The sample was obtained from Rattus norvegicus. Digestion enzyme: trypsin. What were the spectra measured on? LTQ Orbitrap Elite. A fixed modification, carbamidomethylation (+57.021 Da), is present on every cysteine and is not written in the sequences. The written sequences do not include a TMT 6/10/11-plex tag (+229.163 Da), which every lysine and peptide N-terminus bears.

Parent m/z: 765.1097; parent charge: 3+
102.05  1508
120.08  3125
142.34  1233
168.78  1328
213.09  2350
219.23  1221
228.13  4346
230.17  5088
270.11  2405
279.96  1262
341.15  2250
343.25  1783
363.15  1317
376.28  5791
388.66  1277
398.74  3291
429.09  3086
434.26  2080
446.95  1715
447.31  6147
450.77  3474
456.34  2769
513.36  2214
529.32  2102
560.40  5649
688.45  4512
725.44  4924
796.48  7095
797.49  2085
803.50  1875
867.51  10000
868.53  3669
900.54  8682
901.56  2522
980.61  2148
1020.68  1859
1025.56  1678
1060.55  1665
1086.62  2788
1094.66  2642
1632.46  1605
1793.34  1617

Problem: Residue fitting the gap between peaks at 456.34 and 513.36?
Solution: A difference of 57.02 is observed; it matches glycine (G), residue mass 57.02.

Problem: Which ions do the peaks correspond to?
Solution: y1 +K at 376.28 | y2 +A at 447.31 | y3 +L at 560.40 | y5 +GA at 688.45 | y6 +D at 803.50 | y7 +P at 900.54 | y7^2 at 450.77 | b1 +L at 343.25 | b2 +L at 456.34 | b3 +G at 513.36 | b5 +PD at 725.44 | b6 +A at 796.48 | b7 +A at 867.51 | b8 +I at 980.61 | int PD at 213.09 | int IN at 228.13 | int GPD at 270.11 | int GPDA at 341.15 | cleaved tag at 230.17

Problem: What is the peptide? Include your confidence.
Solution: LLGPDAAINLADPDGALAK
ID confidence: 99%

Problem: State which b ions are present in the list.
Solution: b1, b2, b3, b5, b6, b7 and b8.